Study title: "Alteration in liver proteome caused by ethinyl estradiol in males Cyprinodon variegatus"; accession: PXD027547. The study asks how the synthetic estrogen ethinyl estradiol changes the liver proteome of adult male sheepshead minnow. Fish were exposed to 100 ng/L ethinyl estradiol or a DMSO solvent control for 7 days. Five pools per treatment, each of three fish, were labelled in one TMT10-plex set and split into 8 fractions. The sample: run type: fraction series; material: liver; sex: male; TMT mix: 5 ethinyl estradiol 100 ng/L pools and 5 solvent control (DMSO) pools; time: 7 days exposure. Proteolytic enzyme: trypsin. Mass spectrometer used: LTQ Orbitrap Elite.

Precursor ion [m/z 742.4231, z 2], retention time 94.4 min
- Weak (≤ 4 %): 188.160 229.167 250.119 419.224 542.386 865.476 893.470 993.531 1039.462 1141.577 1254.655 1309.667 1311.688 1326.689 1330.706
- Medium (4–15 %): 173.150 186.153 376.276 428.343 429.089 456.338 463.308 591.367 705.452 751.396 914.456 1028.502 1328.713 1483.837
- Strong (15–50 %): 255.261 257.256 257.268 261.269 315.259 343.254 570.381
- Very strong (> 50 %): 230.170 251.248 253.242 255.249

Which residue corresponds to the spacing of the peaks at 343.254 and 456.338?
A gap of 113.084 fits leucine or isoleucine (L/I), residue mass 113.084.

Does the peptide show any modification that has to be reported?
Yes, the following: a TMT 6/10/11-plex tag on the N-terminus, carbamidomethylation on C5 and a TMT 6/10/11-plex tag on K8.

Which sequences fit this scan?
1. [TMT6plex]-LINYC[Carbamidomethyl]QSK[TMT6plex] [0.99]

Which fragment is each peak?
y1 (376.276) | y2 (463.308) | y3 (591.367) | y4 (751.396) | y5 (914.456) | y6 (1028.502) | y7 (1141.577) | b1 (343.254) | b2 (456.338) | b3 (570.381) | b5 (893.470) | a1 (315.259) | a2 (428.343) | a3 (542.386) | a5 (865.476) | precursor (1483.837) | whole tag (230.170)

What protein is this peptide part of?
aldose reductase (A0A3Q2FHM3), residues 196 to 203.

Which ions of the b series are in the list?
b1, b2, b3 and b5.

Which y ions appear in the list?
y1, y2, y3, y4, y5, y6 and y7.